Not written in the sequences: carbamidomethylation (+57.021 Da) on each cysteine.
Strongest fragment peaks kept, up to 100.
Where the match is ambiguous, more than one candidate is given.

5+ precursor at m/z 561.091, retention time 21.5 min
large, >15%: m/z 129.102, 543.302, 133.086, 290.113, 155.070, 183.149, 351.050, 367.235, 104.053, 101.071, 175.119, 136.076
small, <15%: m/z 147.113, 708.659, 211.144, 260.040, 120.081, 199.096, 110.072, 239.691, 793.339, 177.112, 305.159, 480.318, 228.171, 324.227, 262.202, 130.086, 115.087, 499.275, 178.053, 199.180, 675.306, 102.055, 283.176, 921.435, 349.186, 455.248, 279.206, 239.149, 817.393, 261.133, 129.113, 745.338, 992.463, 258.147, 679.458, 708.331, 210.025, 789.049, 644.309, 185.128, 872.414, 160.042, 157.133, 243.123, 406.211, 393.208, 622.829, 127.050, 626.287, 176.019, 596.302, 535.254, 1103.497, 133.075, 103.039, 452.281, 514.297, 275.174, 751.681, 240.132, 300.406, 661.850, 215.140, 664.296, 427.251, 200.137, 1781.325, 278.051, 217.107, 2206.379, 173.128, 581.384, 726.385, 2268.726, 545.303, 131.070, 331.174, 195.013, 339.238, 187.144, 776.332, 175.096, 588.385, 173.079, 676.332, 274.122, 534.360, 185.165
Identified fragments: 129.10 is y1-H2O, 104.05 is imm M, 101.07 is imm Q, 147.11 is y1, 211.14 is b2-NH3, 793.34 is y6, 228.17 is b2, 130.09 is y1-NH3, 675.31 is y16+++, 102.06 is imm E, 921.44 is y7, 129.11 is imm R, 992.46 is y8, 258.15 is y2-NH3, 708.33 is y17+++, 406.21 is y3, 626.29 is y10++, 535.25 is y4, 1103.50 is y9-NH3, 275.17 is y2, 664.30 is y5, 534.36 is b5-NH3
Assignment: VKPLLQVTRQEEEMQAKEEEMQK - 0.99
PTMs: none | Monoisotopic mass: 2800.4099 Da | Intensity explained: 30% | Bonds covered: 12 of 22 | From protein: Myosin-11 (Myh11, O08638) | Residues: 841-863

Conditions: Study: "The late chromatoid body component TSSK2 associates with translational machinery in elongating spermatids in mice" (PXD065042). Sample origin: Mus musculus. The study asks what the late chromatoid body does in elongating mouse spermatids, by identifying proteins that interact with its marker kinase TSSK2. TSSK2 complexes were immunoprecipitated from adult mouse testis lysate in two replicates and compared with a control mouse IgG immunoprecipitation by LC-MS/MS. The sample: strain: C57BL/6; material: testis lysate; treatment: anti-TSSK2 immunoprecipitation; extract: co-immunoprecipitation on Protein G beads. Proteins were digested with trypsin. Setup: Q Exactive HF, HCD.